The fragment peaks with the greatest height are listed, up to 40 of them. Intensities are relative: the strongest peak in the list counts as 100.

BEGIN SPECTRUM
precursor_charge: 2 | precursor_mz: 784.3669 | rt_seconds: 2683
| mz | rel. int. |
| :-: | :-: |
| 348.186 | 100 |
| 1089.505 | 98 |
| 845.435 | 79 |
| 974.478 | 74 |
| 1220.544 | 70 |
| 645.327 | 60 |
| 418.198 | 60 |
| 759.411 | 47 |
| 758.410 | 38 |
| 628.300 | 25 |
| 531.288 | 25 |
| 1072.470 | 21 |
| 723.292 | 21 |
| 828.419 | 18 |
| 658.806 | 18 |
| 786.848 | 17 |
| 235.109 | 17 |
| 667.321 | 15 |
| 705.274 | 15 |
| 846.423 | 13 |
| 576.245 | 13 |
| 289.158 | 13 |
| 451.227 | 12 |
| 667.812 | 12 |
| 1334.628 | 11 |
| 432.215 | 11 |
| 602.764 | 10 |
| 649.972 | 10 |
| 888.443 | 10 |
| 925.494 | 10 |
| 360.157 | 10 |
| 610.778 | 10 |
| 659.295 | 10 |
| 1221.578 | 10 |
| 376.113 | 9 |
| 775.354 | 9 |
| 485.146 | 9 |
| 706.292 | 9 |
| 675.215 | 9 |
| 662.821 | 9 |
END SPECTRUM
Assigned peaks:
289.158	y(2) +NR
418.198	y(3) +E
531.288	y(4) +L
645.327	y(5) +N
758.410	y(6) +L
845.435	y(7) +S
974.478	y(8) +E
1089.505	y(9) +D
1220.544	y(10) +M
610.778	y(10)^2
667.321	y(11)^2 +L
235.109	b(2) +AY
348.186	b(3) +L
723.292	b(6) +MDE
628.300	y(5)-NH3
828.419	y(7)-NH3
1072.470	y(9)-NH3
658.806	y(11)-NH3^2
576.245	b(5)-H2O
705.274	b(6)-H2O
775.354	prec-H2O^2
360.157	internal LMD
376.113	internal MDE
Proposed sequence: AYLMDESLNLENR [secure, 99%]
Chemical formula: C66H106N18O24S | Explained intensity: 79% | Bond coverage: 10 of 12 | Precursor neutral mass: 1566.719 Da | Order taken from the database: A1-Y2, N12-R13

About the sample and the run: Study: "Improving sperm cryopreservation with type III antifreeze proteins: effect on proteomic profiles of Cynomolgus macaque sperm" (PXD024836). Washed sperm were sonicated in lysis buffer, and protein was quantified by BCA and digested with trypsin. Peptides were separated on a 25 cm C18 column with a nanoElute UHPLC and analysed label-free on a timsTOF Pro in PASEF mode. The sample: organism: Macaca fascicularis; material: sperm. enzyme=trypsin. Instrument of acquisition: timsTOF Pro.